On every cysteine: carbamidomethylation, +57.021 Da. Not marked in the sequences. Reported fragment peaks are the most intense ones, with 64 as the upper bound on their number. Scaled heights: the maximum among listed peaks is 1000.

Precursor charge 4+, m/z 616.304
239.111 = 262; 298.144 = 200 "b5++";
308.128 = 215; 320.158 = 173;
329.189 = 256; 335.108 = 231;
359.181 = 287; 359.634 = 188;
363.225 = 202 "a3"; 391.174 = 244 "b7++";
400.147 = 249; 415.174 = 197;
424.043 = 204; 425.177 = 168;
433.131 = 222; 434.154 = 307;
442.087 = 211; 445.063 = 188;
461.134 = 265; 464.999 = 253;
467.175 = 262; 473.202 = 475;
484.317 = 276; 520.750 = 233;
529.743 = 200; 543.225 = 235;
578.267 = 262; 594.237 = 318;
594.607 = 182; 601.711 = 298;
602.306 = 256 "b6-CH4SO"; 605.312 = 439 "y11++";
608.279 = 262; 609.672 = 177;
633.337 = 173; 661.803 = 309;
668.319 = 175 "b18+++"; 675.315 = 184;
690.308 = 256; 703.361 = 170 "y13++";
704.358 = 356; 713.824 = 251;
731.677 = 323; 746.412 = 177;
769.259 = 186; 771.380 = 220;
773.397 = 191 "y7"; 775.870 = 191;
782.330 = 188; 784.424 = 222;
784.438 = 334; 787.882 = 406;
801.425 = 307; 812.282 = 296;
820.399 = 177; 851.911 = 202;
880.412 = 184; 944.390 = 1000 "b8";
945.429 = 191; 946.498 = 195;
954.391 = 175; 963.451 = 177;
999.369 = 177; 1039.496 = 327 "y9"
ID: RHPGM(+15.99)ADYIPVAVEHAIEPDTK (0.90)
Modifications: oxidation on M5
Calculated mass: 2461.2060 Da
Backbone bonds with an ion: 8 of 21
Order taken from the database: R1-M5, A6-D7, P10-V11, A12-V13, E14-H15, A16-E18, P19-K22

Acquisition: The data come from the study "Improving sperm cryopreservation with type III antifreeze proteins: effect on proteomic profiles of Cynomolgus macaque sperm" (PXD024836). Sample details: organism: Macaca fascicularis; material: sperm. enzyme=trypsin. Analysis was carried out on timsTOF Pro.